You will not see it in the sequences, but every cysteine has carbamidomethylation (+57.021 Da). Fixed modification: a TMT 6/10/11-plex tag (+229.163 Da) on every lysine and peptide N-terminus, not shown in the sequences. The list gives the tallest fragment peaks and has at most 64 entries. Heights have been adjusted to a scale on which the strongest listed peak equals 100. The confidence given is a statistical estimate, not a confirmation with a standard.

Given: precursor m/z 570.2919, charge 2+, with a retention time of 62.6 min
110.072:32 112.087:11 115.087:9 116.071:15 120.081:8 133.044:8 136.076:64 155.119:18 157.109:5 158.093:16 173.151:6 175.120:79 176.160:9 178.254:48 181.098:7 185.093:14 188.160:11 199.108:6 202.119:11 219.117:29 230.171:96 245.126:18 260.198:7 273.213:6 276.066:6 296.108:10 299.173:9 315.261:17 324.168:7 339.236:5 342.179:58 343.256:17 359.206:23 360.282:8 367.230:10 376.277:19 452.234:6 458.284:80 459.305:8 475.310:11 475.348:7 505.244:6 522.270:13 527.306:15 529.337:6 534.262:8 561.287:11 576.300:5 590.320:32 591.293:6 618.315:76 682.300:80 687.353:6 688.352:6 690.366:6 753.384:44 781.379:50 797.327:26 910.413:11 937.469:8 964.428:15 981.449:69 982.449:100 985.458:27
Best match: LDCYPSR (high)
Molecular formula: C46[13C]4H79N12[15N]O15S
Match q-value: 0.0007
From protein: ABC transporter related (Dhaf_4548, B8FWQ1)
Position in protein: 142-148
Organism: Desulfitobacterium hafniense
Measured neutral mass: 1138.569 Da
Order not fixed by the main ion series: P5-S6
Peak labels:
112.087,imm. R-NH3
133.044,imm. C(cam)
136.076,imm. Y
157.109,y1-H2O
158.093,y1-NH3
175.120,y1
185.093,PS internal
230.171,cleaved tag
245.126,y2-NH3
276.066,DC internal
315.261,a1
342.179,y3-NH3
343.256,b1
359.206,y3
458.284,b2
505.244,y4-NH3
522.270,y4
561.287,precursor-H2O++
590.320,a3
618.315,b3
682.300,y5
753.384,a4
781.379,b4
797.327,y6

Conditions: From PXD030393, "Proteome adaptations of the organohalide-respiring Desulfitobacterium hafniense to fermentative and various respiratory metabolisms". The sample under study is from Desulfitobacterium hafniense DCB-2. Experimental condition: strain: DCB-2; material: cells; extract: OFF-Gel peptide fraction; fraction: 05. Proteolytic enzyme: trypsin. Note that the data were acquired on Orbitrap Fusion Lumos with HCD fragmentation.